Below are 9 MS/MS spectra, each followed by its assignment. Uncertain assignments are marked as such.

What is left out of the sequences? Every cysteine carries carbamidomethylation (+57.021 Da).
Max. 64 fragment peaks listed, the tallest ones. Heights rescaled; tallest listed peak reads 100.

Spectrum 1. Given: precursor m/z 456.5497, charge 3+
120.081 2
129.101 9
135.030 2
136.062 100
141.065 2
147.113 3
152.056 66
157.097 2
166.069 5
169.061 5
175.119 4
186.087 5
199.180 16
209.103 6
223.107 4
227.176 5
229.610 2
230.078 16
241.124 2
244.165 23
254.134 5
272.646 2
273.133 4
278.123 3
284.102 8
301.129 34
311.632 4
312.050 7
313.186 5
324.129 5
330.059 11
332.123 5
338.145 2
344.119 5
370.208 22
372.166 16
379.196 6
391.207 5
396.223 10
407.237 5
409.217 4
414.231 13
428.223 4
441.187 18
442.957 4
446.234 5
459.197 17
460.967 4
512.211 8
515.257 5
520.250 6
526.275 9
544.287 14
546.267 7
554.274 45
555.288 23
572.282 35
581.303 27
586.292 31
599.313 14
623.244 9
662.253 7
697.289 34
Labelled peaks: 147.113: y(1), 244.165: y(2), 512.211: y(4), 697.289: y(6), 301.129: b(2), 372.166: b(3), 459.197: b(4), 572.282: b(5), 129.101: y(1)-H2O, 313.186: y(3)-H3PO4, 157.097: y(3)-H3PO4(2+), 414.231: y(4)-H3PO4, 623.244: y(5)-NH3, 311.632: y(5)-H2O(2+), 599.313: y(6)-H3PO4, 441.187: b(4)-H2O, 554.274: b(5)-H2O, 273.133: a(2), 544.287: a(5), 409.217: internal HASL
Ranked matches: {"YHASLVGQTS(+79.97)PK": "98%"}
Modified residues: phosphorylation on S10

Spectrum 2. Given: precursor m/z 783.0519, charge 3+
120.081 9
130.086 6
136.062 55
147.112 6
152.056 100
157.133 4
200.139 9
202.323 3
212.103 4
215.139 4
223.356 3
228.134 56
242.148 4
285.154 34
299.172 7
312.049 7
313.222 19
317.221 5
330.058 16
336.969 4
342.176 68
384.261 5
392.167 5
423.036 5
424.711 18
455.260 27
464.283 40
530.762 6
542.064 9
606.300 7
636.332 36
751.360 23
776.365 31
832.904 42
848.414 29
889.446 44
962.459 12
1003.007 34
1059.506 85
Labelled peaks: 147.112: y(1), 200.139: b(2), 313.222: b(3), 384.261: b(4), 848.414: b(7), 424.711: b(7)(2+), 962.459: b(8), 776.365: b(14)(2+), 832.904: b(15)(2+), 130.086: y(1)-NH3
Ranked matches: {"KAIADWYNEKGGM(+15.99)ALALAVT(+79.97)K with an M+1 precursor": "30%"}

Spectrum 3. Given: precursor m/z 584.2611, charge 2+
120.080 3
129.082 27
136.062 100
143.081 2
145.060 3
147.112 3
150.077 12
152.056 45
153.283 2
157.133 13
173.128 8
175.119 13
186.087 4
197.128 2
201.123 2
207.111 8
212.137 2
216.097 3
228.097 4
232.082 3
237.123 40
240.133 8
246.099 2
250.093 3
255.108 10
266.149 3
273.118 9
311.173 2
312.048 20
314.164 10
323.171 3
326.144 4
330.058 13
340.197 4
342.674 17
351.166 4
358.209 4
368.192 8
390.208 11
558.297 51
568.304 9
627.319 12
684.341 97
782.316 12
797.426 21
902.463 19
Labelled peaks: 175.119: y(1), 390.208: y(3), 558.297: y(5), 782.316: y(7), 186.087: b(3), 273.118: b(4), 627.319: y(6)-H3PO4, 314.164: y(6)-H3PO4(2+), 684.341: y(7)-H3PO4, 342.674: y(7)-H3PO4(2+), 797.426: y(8)-H3PO4, 255.108: b(4)-H2O, 368.192: b(5)-H2O, 145.060: internal GS, 173.128: internal SL-CO, 201.123: internal SL, 216.097: internal SQ
Ranked matches: {"GAGSLGS(+79.97)PASQR": "99%"}
Modified residues: phosphorylation on S7
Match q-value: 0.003

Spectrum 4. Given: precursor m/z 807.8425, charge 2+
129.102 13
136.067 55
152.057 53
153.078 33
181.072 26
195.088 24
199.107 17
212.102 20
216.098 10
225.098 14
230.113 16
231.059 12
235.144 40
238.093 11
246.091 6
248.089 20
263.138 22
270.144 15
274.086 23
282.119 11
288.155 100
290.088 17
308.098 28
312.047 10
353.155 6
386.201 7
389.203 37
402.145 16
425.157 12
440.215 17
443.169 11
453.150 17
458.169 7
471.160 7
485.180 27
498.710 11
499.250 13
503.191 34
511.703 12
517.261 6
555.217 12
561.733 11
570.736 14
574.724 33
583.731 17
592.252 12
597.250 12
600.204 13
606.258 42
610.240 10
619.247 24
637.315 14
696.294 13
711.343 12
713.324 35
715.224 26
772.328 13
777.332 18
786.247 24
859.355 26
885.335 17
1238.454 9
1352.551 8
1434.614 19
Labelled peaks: 248.089: y(2), 713.324: y(7), 1434.614: y(14), 181.072: b(1), 238.093: b(2), 592.252: b(11)(2+), 231.059: y(2)-NH3, 696.294: y(7)-NH3, 153.078: a(1)
Ranked matches: {"(+43.01)-HGSYEDAVHSGALND": "30%"}

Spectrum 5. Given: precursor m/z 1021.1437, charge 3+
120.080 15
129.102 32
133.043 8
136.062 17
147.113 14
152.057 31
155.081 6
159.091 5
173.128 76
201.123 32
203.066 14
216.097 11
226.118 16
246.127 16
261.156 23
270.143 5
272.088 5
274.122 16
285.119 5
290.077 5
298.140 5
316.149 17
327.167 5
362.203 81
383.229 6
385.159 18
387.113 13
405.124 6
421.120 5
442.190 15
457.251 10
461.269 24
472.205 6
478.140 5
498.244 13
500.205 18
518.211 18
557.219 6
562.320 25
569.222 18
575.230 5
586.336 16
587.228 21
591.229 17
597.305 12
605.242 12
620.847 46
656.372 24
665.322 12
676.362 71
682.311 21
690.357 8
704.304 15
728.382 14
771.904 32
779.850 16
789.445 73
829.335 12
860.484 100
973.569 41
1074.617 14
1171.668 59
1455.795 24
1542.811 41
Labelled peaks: 147.113: y(1), 261.156: y(2), 362.203: y(3), 461.269: y(4), 562.320: y(5), 676.362: y(6), 789.445: y(7), 860.484: y(8), 973.569: y(9), 1074.617: y(10), 1171.668: y(11), 586.336: y(11)(2+), 201.123: b(2), 316.149: b(3), 518.211: b(5), 605.242: b(6), 129.102: y(1)-H2O, 620.847: y(12)-H3PO4(2+), 656.372: y(13)-H3PO4(2+), 1542.811: y(16)-H3PO4, 771.904: y(16)-H3PO4(2+), 298.140: b(3)-H2O, 587.228: b(6)-H2O, 173.128: a(2), 203.066: internal DS, 216.097: internal NT, 246.127: internal CI-CO, 274.122: internal CI, 383.229: internal PTLA, 405.124: internal DSDS, 421.120: internal MEC, 478.140: internal GMEC, 133.043: immonium C(cam)
Ranked matches: {"SIDSDSLGMECIISGSAS(+79.97)PTLAINTVTNK": "95%"}
Modified residues: phosphorylation on S18

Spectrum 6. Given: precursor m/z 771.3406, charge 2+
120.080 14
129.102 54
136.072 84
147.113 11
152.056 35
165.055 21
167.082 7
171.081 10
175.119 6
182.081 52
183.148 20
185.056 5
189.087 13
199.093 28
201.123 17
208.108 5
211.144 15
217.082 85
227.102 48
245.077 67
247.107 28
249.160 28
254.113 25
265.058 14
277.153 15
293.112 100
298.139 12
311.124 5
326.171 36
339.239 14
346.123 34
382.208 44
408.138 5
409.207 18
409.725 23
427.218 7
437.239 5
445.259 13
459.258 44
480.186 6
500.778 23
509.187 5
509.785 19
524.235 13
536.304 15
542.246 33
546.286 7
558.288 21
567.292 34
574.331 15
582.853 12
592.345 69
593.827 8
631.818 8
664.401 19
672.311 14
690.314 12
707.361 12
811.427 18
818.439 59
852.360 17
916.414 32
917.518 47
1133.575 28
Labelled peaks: 182.081: y(1), 311.124: y(2), 852.360: y(7), 265.058: b(2), 480.186: b(4), 690.314: b(6), 916.414: b(8), 293.112: y(2)-H2O, 408.138: y(3)-H2O, 509.187: y(4)-H2O, 167.082: b(2)-H3PO4, 254.113: b(3)-H3PO4, 382.208: b(4)-H3PO4, 592.345: b(6)-H3PO4, 672.311: b(6)-H2O, 818.439: b(8)-H3PO4, 409.725: b(8)-H3PO4(2+), 917.518: b(9)-H3PO4, 459.258: b(9)-H3PO4(2+), 509.785: b(10)-H3PO4(2+), 1133.575: b(11)-H3PO4, 567.292: b(11)-H3PO4(2+), 631.818: b(12)-H3PO4(2+), 183.148: internal PL-CO, 189.087: internal TD-CO, 201.123: internal VT, 211.144: internal PL, 217.082: internal TD, 227.102: internal PE, 245.077: internal DE, 326.171: internal PEV, 339.239: internal KPL, 346.123: internal TDE, 427.218: internal PEVT, 437.239: internal PLPE, 536.304: internal PLPEV, 542.246: internal PEVTD
Ranked matches: {"S(+79.97)PSKPLPEVTDEY": "98%"}
Modified residues: phosphorylation on S1
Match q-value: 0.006

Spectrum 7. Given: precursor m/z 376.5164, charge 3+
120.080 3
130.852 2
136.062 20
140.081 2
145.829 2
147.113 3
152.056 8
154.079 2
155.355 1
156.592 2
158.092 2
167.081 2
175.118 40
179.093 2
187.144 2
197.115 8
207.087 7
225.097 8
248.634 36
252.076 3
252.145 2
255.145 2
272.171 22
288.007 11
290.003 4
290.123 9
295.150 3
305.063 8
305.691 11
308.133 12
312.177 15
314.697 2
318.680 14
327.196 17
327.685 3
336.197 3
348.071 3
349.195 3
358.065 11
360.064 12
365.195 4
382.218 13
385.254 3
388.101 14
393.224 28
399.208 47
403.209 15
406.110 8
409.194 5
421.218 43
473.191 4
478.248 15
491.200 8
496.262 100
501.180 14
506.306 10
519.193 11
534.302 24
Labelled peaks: 175.118: y(1), 312.177: y(2), 156.592: y(2)(2+), 399.208: y(3), 496.262: y(4), 248.634: y(4)(2+), 305.063: b(2), 406.110: b(3), 519.193: b(4), 158.092: y(1)-NH3, 295.150: y(2)-NH3, 478.248: y(4)-H2O, 207.087: b(2)-H3PO4, 308.133: b(3)-H3PO4, 388.101: b(3)-H2O, 421.218: b(4)-H3PO4, 501.180: b(4)-H2O, 534.302: b(5)-H3PO4, 491.200: a(4), 225.097: internal SH
Ranked matches: {"S(+79.97)HTLLPSHR": "95%"}
Modified residues: phosphorylation on S1
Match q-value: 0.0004

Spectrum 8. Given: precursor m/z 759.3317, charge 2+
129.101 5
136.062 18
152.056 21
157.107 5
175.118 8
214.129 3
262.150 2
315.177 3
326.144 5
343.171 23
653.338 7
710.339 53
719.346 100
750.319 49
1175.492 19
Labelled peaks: 175.118: y(1), 262.150: y(2), 1175.492: y(9), 214.129: b(2), 343.171: b(3), 653.338: b(6), 157.107: y(1)-H2O, 326.144: b(3)-NH3, 315.177: a(3), 710.339: prec-H3PO4(2+), 750.319: prec-H2O(2+)
Ranked matches: {"RGEPNVSY(+79.97)ICSR": "50%", "RGEPNVS(+79.97)YICSR": "30%", "RGEPNVSYICS(+79.97)R": "10%"}
Positional isomers that this scan does not fully resolve.

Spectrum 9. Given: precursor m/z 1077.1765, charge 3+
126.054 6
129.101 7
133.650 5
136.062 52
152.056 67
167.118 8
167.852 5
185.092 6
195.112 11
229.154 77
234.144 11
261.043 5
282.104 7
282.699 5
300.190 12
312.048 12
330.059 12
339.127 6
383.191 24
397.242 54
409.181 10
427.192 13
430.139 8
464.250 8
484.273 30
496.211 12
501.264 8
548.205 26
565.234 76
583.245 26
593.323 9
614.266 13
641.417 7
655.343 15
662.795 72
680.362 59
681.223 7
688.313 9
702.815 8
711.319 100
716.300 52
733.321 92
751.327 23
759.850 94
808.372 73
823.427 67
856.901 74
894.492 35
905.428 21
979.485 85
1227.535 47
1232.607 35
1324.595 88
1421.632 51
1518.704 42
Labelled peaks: 234.144: y(2), 1227.535: y(11), 614.266: y(11)(2+), 1324.595: y(12), 662.795: y(12)(2+), 1421.632: y(13), 711.319: y(13)(2+), 1518.704: y(14), 759.850: y(14)(2+), 808.372: y(15)(2+), 856.901: y(16)(2+), 905.428: y(17)(2+), 185.092: b(2), 383.191: b(4), 680.362: b(7), 894.492: b(9), 129.101: y(1)-H2O, 702.815: y(13)-NH3(2+), 751.327: y(14)-NH3(2+), 167.118: internal PP-CO, 195.112: internal PP, 430.139: internal GPDC
Ranked matches: {"SPPTPTVTLGPDCPPPPPPPPPNNNN(+0.98)NNNSK": "15%", "SPPTPTVTLGPDCPPPPPPPPPNNNNNNN(+0.98)SK": "15%", "SPPTPTVTLGPDCPPPPPPPPPNNNNN(+0.98)NNSK": "15%", "SPPTPTVTLGPDCPPPPPPPPPNNN(+0.98)NNNNSK": "15%"}
Positional isomers that this scan does not fully resolve.

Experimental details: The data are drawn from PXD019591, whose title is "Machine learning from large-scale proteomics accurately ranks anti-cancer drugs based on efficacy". The sample originates from Homo sapiens. Proteomic and phosphoproteomic profiling of a panel of AML, esophageal and hepatocellular carcinoma cell lines, each grown in three independent cultures, to train a machine learning model that ranks anti-cancer drugs by efficacy. Runs are basal profiles without drug treatment. The protein sample was treated with trypsin for digestion. MS instrument: Q Exactive Plus.